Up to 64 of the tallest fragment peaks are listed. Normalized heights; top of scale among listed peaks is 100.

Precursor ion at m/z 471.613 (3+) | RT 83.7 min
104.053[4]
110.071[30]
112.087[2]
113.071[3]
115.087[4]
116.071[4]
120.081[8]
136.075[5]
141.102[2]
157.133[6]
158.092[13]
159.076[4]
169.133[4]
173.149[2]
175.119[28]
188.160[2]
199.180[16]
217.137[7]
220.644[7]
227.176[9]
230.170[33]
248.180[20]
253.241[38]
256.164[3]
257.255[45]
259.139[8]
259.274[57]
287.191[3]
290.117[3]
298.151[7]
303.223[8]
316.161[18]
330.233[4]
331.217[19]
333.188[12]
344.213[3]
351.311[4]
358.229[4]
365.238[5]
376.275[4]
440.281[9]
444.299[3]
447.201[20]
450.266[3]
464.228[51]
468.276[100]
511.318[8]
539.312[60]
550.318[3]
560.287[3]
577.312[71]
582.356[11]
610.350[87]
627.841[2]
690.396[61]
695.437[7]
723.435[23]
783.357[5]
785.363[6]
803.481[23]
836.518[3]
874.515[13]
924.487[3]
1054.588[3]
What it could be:
1. [TMT6plex]-THAAIIIMGTR: 99%
Modified residues: a TMT 6/10/11-plex tag on the N-terminus; Explained intensity: 74%; Bonds covered: 9 of 10; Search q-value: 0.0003; From protein: UspA domain-containing protein (MGAL_10B076324, A0A8B6H6V5); Position in protein: 104-114; Species: Mytilus galloprovincialis; Observed mass: 1411.817 Da; Order not shown by the fragments: G9-T10
Peaks accounted for: 175.119 [y(1) +R] | 333.188 [y(3) +GT] | 464.228 [y(4) +M] | 577.312 [y(5) +I] | 690.396 [y(6) +I] | 803.481 [y(7) +I] | 874.515 [y(8) +A] | 331.217 [b(1) +[TMT6plex]-T] | 468.276 [b(2) +H] | 539.312 [b(3) +A] | 610.350 [b(4) +A] | 723.435 [b(5) +I] | 836.518 [b(6) +I] | 158.092 [y(1)-NH3] | 259.139 [y(2)-NH3] | 316.161 [y(3)-NH3] | 447.201 [y(4)-NH3] | 560.287 [y(5)-NH3] | 450.266 [b(2)-H2O] | 303.223 [a(1)] | 440.281 [a(2)] | 511.318 [a(3)] | 582.356 [a(4)] | 695.437 [a(5)] | 159.076 [internal-GT] | 199.180 [internal-II-CO] | 227.176 [internal-II] | 256.164 [internal-AAI] | 290.117 [internal-MGT] | 104.053 [imm(M)] | 110.071 [imm(H)] | 112.087 [imm(R-NH3)] | 230.170 [cleaved tag]

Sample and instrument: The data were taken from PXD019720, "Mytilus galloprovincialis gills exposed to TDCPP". Sample species: Mytilus galloprovincialis. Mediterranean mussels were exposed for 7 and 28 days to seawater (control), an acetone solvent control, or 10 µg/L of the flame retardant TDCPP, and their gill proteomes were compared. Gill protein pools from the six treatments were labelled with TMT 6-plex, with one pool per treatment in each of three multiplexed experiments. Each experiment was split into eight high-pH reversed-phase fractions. Conditions of this sample: run type: fraction series; material: gills; mixed conditions: control, solvent control (acetone) and TDCPP 10 µg/L at 7 and 28 days; extract: high pH reversed-phase peptide fraction; fraction: fraction 8. Protein digestion was performed with trypsin. Source instrument: LTQ Orbitrap Elite.